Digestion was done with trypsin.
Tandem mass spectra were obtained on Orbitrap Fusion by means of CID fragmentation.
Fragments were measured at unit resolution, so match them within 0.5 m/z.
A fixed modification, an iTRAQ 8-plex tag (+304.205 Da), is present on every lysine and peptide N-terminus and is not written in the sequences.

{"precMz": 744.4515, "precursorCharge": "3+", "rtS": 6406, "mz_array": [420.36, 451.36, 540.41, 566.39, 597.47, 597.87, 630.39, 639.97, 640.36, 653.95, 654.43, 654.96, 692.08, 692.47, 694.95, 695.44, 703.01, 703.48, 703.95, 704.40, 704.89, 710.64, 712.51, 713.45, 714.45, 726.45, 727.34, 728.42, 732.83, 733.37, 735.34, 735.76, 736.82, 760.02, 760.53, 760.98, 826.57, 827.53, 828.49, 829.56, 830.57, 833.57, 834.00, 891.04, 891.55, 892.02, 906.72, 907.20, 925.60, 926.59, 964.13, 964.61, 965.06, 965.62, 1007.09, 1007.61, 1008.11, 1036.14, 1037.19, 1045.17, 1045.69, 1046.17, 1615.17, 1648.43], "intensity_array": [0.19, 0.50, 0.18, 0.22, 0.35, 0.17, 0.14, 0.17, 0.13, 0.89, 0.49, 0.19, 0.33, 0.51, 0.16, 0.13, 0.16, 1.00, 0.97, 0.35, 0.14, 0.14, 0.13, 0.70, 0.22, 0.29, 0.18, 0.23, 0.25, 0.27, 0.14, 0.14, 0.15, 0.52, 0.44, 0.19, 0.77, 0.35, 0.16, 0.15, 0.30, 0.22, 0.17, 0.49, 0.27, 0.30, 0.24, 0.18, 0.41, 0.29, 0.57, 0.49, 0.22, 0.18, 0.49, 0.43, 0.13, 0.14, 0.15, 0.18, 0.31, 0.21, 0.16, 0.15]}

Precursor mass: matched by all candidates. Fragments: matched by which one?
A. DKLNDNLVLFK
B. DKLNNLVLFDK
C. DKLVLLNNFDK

The peptide is DKLNNLVLFDK (B). Matched ions (b and y): 10 for A, 15 for B and 11 for C.

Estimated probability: 0.99
What each peak is:
420.36,b1+
451.36,y1+
540.41,b4++
566.39,y2+
597.47,b5++
653.95,b6++
695.44,y3-H2O+
703.48,b7++
713.45,y3+
714.45,y3+ M+1
760.02,b8++
826.57,y4+
827.53,y4+ M+1
833.57,b9++
891.04,b10++
906.72,y10++
925.60,y5+
926.59,y5+ M+1